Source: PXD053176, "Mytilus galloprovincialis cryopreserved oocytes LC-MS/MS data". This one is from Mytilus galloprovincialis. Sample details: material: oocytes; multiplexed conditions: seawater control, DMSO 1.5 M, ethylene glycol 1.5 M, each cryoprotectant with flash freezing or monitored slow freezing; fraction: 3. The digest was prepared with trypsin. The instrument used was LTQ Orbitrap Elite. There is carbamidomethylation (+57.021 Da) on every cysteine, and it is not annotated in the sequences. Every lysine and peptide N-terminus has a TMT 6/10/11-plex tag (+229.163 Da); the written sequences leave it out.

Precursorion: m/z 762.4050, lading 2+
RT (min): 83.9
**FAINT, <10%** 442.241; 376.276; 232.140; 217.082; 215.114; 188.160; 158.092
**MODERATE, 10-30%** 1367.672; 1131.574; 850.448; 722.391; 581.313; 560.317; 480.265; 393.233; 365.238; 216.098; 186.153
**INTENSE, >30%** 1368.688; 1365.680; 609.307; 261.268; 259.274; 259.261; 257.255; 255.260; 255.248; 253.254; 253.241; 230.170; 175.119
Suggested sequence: YSEIQNTNIGR
How sure: firm, 99%
Modifications: only the fixed ones; Molecular formula: C62[13C]4H107N18[15N]O22; Matched intensity: 33%; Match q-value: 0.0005; From protein: Uncharacterized protein (MGAL_10B008449, A0A8B6FNR3); Position in protein: 407-417; Protein's organism: Mytilus galloprovincialis; Order not fixed by the main ion series: T7-I9
Labelled peaks:
- 230.170: tag ion
- 609.307: b3
- 175.119: y1
- 722.391: b4
- 850.448: b5
- 1131.574: y10
- 365.238: a1
- 581.313: a3
- 480.265: b2
- 560.317: y5
- 393.233: b1
- 158.092: y1-NH3
- 215.114: y2-NH3
- 232.140: y2
- 442.241: y4-NH3